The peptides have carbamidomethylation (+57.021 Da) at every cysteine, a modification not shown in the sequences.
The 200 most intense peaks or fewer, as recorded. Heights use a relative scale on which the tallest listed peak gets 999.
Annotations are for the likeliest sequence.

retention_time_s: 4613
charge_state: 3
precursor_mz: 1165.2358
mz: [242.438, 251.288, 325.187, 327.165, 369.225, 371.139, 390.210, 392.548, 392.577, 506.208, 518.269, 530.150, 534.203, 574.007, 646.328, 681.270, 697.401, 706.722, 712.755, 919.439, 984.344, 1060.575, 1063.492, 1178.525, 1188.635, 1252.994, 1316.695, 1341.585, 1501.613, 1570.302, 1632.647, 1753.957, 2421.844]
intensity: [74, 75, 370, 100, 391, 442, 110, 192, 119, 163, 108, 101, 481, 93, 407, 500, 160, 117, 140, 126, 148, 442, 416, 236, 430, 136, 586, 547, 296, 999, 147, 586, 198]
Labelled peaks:
369.225  y3
697.401  y6
1060.575  y9
1188.635  y10
1316.695  y11
1753.957  y15
325.187  int PQV
Interpretation: ASDVDGFCSSTGENSLIPQVLQQSYILNTPPR
Confidence: uncertain, 60%
Precursor neutral mass: 3492.686 Da

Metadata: Biological source: Schistosoma mansoni. Recorded for this sample: material: esophageal fragment; time: adult, 45 days after mouse infection. The peptides result from digestion with trypsin.